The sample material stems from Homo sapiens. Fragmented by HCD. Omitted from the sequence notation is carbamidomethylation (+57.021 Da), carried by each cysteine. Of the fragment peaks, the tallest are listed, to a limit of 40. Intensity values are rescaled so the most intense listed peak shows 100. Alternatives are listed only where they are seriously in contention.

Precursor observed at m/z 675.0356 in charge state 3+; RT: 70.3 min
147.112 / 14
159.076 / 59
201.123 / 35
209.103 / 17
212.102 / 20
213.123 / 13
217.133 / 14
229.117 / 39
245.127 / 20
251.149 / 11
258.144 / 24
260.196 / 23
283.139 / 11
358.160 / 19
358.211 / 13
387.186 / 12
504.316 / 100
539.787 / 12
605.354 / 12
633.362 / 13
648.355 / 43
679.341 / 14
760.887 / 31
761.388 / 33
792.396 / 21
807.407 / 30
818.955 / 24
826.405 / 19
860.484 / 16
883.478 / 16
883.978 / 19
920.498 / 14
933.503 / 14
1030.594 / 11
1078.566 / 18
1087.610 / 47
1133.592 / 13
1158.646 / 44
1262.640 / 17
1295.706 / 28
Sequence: SAVEVEIHAGGLNLEPFLK
Posterior probability: 0.99
Theoretical neutral mass: 2022.0786 Da | Precursor mass error: +3.2 ppm | Cleavages seen: 12 of 18 | Taxon: Homo sapiens | Residues whose order the peaks leave open: S1-A2, V5-I7, G11-L12, N13-L14, P16-F17
Fragment annotation: 147.112 (y1), 260.196 (y2), 504.316 (y4), 633.362 (y5), 860.484 (y7), 1030.594 (y9), 1087.610 (y10), 1158.646 (y11), 1295.706 (y12), 648.355 (y12(2+)), 818.955 (y15(2+)), 883.478 (y16(2+)), 159.076 (b2), 258.144 (b3), 387.186 (b4), 201.123 (VE-CO internal), 209.103 (HA internal), 217.133 (PF-CO internal), 229.117 (VE internal), 245.127 (PF internal), 251.149 (IH internal), 358.160 (EVE internal), 358.211 (PFL internal), 883.978 (y16(2+) isotope)